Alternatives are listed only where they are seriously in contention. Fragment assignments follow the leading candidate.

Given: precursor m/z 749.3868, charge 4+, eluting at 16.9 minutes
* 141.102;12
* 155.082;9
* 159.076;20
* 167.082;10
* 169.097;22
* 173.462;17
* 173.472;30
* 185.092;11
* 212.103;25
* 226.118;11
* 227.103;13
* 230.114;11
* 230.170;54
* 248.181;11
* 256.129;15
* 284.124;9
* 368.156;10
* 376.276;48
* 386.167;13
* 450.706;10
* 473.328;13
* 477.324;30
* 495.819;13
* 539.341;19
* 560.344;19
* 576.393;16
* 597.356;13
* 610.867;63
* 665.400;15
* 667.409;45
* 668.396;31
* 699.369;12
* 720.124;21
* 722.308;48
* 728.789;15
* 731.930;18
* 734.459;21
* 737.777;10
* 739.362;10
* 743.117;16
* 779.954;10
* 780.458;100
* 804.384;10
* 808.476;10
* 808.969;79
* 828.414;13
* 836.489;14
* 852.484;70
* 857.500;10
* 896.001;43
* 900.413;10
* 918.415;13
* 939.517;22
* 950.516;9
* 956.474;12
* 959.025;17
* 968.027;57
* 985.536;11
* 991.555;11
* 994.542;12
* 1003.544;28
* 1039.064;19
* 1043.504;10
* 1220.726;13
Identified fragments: y1 +K[TMT6plex] at 376.276; y4++ +EQK[TMT6plex] at 495.819; y5++ +E at 560.344; y6 +T at 1220.726; y6++ at 610.867; y7++ +L at 667.409; y8++ +E at 731.930; y9++ +P at 780.458; y10++ +G at 808.969; y11++ +S at 852.484; y12++ +S at 896.001; y13++ +S at 939.517; y14++ +G at 968.027; y15++ +A at 1003.544; y16++ +A at 1039.064; b2 +AS at 159.076; b3 +A at 230.114; b11 at 918.415; y14-H2O++ at 959.025; y15-H2O++ at 994.542; b3-H2O at 212.103; b5-H2O at 386.167; b11-H2O at 900.413; internal PA-CO at 141.102; internal GP at 155.082; internal SP-H2O at 167.082; internal PA at 169.097; internal SP at 185.092; internal PE at 227.103; internal SPA at 256.129; internal GPE at 284.124; cleaved tag at 230.170
Rank 1: ASASSPASSTAAAGSSSGPELTEEQK[TMT6plex]K[TMT6plex]
Confidence in the match: 99%
Elemental formula: C118[13C]8H210N32[15N]2O49; Calculated monoisotopic mass: 2993.5195 Da; Error: -0.5 ppm; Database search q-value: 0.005; From protein: Small glutamine-rich tetratricopeptide repeat-containing protein 2-like protein (CTHT_0031300, G0S4K2); Location: 83-109; Observed mass: 2993.518 Da; Stretches of unproven order: A1-S2, S4-A11, E24-K26

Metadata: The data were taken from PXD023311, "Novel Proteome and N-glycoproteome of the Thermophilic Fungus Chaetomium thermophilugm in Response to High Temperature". Sampled organism(s): Thermochaetoides thermophila. Sample conditions: strain: CGMCC 3.17990; material: mycelium; medium: CCM medium; time: 3 days growth; temperature: 30, 50 and 55 °C mixed in one TMT set; fraction: 2. The protease here was trypsin. Run on Q Exactive Plus, fragmented with HCD.